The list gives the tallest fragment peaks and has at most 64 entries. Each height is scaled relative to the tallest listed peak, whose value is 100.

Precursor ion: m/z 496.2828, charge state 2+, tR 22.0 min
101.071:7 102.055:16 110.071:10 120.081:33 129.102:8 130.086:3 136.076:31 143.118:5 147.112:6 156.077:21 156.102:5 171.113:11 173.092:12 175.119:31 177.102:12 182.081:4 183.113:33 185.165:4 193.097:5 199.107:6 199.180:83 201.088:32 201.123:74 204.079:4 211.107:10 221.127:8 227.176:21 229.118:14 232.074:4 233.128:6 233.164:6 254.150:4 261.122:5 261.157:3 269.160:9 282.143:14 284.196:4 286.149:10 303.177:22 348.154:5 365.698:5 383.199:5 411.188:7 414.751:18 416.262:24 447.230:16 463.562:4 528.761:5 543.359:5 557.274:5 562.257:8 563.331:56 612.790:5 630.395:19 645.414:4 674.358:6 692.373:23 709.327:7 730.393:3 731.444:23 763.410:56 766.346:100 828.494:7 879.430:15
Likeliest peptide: YPTSGVVLR
Estimated confidence: fairly confident, 85%
Not ruled out: nothing close
PTMs: none; Molecular formula: C45H74N12O13; Monoisotopic mass: 990.5498 Da; Cleavages seen: 5 of 8; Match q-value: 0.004; Order not shown by the fragments: G5-L8
Annotation: y1 (175.119) | y5 (543.359) | y6 (630.395) | y7 (731.444) | y8 (828.494) | y8 2+ (414.751) | b2 (261.122) | a2 (233.128) | immonium Y (136.076)

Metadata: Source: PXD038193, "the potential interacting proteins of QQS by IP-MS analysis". Biological source: Arabidopsis thaliana. Digest: trypsin. Instrument: LTQ, HCD.